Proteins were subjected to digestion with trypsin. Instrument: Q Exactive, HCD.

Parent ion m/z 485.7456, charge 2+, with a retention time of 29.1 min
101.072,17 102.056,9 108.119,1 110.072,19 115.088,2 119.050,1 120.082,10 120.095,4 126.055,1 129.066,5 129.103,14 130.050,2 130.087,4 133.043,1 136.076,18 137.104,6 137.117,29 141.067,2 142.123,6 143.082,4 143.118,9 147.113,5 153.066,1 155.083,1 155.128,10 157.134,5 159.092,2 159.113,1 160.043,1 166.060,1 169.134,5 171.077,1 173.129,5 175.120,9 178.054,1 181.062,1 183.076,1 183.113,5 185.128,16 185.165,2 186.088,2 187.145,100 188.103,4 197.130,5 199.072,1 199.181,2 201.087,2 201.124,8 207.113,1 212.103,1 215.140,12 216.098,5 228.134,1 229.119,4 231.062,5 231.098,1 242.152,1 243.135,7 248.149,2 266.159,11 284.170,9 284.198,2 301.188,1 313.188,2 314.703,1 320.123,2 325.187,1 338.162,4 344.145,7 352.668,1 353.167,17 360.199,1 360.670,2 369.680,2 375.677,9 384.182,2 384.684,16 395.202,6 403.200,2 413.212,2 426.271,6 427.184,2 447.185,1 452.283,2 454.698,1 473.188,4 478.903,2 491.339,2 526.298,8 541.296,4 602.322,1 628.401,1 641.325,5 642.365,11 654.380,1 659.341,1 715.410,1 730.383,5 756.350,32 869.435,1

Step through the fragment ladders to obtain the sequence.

A precursor at m/z 485.7456 with charge 2+ means a neutral mass of 969.477 Da.

Reading from the C-terminal end, the y series starts at water plus a proton (19.018):
y1 155.128: +136.110 = K(+8.01)
y2 284.170: +129.042 = E
y3 413.212: +129.042 = E
y4 526.298: +113.086 = L/I
y5 641.325: +115.027 = D
y6 756.350: +115.025 = D
y7 869.435: +113.085 = L/I
Remaining mass between the last y ion and MH+: 101.05 = T

For the matched peptide, TIDDLEEK[+8.0142], the calculated mass is 969.475 Da. The mass differences alone cannot distinguish L from I.

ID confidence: very strong
Peak labels:
y1+: 155.128
y2+: 284.170
y3+: 413.212
y4+: 526.298
y5+: 641.325
y6+: 756.350
y7+: 869.435
b2+: 215.140
y1-H2O+: 137.117
y2-H2O+: 266.159
y3-H2O+: 395.202
b2-H2O+: 197.130
b4-H2O+: 427.184
a2+: 187.145
internal IDD: 344.145
internal DDLE: 473.188
imm. E: 102.056